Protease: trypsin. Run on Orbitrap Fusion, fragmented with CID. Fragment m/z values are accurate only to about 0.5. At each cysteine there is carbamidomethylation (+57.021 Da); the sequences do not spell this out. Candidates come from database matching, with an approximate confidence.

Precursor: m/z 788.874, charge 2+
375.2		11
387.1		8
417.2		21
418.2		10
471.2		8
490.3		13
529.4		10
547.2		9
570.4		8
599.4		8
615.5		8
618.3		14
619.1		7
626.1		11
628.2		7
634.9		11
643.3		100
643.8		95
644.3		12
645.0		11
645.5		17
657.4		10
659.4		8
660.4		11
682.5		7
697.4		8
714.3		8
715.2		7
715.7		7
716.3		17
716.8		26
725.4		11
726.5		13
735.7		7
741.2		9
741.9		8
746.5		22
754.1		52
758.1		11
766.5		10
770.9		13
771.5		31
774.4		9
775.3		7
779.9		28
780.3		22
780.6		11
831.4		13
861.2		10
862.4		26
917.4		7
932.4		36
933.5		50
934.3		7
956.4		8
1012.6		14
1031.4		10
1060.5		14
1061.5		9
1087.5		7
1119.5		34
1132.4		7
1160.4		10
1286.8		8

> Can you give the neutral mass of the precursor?
M = (m/z − 1.00728) × 2 = 1575.733 Da.

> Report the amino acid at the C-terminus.
Arginine, written R.

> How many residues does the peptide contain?
13 amino acid residues.

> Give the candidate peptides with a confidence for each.
SGFPQQWQQDSLR
Confidence: 99%

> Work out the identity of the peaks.
y3 (375.2), y4 (490.3), y5 (618.3), y6 (746.5), y7 (932.4), y8 (1060.5), y10 2+ (643.3), y11 2+ (716.8), b6 (645.5), b7 (831.4), b9 (1087.5), b6-NH3 (628.2), precursor-H2O 2+ (779.9), y5 iso1 (619.1), y8 iso1 (1061.5)

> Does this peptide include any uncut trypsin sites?
No.